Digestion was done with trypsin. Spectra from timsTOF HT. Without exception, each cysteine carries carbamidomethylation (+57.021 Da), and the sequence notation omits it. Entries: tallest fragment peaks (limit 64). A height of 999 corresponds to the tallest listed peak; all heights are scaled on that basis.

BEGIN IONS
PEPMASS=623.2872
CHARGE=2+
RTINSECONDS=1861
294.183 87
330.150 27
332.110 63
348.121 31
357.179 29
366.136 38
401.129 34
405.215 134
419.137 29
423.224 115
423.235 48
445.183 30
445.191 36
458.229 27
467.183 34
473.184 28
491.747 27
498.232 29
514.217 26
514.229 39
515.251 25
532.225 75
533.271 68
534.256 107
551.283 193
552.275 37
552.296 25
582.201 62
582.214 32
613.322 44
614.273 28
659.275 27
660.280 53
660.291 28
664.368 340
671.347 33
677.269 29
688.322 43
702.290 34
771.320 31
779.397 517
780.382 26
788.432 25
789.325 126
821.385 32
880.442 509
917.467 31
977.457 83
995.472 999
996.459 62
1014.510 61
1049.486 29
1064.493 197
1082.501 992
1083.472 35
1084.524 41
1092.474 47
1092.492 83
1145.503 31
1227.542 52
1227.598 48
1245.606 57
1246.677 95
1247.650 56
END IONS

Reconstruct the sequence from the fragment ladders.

The precursor at m/z 623.2872, charge 2+, has a neutral mass of 1244.560 Da.

y series | from C-terminus | start H2O + H+ (19.018):
y2 294.183: +275.165 = perhaps F + K (order unknown)
y3 423.224: +129.041 = E
y4 551.283: +128.059 = Q
y5 664.368: +113.085 = L/I
y6 779.397: +115.029 = D
y7 880.442: +101.045 = T
y8 995.472: +115.030 = D
y9 1082.501: +87.029 = S
From the last y ion to the whole peptide (MH+): 163.07 = Y

b ions: N-terminus first, starting mass one proton (1.007):
b ion 467.183: +466.176 = an unread stretch
b ion 582.201: +115.018 = D

From these steps alone: YSDTDLQE[275.165 Da]. Read L as L or I.

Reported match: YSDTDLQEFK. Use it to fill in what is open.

FK accounts for the 275.165 gap (calc. 275.163).
The whole peptide comes to 1244.556 Da, against 1244.560 measured.

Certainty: 99%
Assignments: y2 at 294.18, DTD internal at 332.11, b3-H2O at 348.12, DLQ internal at 357.18, y3-H2O at 405.22, y3 at 423.22, DTDL internal at 445.19, TDLQ internal at 458.23, b4 at 467.18, y8 2+ at 498.23, y4-H2O at 533.27, y4-NH3 at 534.26, y4 at 551.28, b5 at 582.20, prec-H2O 2+ at 614.27, y5 at 664.37, y6 at 779.40, y7 at 880.44, y8-H2O at 977.46, y8 at 995.47, y9-H2O at 1064.49, y9 at 1082.50